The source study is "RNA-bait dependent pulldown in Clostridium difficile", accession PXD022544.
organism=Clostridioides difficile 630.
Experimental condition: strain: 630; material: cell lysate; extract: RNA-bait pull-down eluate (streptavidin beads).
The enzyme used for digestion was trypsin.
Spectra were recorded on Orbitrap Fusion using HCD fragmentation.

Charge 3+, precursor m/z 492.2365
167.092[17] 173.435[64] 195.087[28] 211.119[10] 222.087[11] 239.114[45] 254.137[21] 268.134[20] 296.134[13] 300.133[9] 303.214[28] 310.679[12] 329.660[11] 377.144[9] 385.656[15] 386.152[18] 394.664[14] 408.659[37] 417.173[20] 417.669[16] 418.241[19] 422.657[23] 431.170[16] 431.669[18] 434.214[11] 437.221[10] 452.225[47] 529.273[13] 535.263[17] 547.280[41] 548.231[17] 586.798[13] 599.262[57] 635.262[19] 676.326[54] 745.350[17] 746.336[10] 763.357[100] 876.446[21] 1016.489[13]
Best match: THGVGM[+15.9949]ISEEDRK - 0.99
Calculated mass: 1473.6882 Da
Error: -0.4 ppm
Bond coverage: 9 of 12
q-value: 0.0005
Protein: Methionine aminopeptidase (map1, Q18CI4)
Protein's organism: Clostridioides difficile
Measured neutral mass: 1473.688 Da
Peak annotations:
| m/z | ion |
|---|---|
| 167.09 | internal HG-CO |
| 195.09 | internal HG |
| 211.12 | a2 |
| 239.11 | b2 |
| 296.13 | b3 |
| 300.13 | b6++ |
| 303.21 | y2 |
| 329.66 | y5-H2O++ |
| 418.24 | y3 |
| 434.21 | b5-H2O |
| 452.23 | b5 |
| 529.27 | y4-H2O |
| 535.26 | b6-CH4SO |
| 547.28 | y4 |
| 599.26 | b6 |
| 676.33 | y5 |
| 745.35 | y6-H2O |
| 746.34 | y6-NH3 |
| 763.36 | y6 |
| 876.45 | y7 |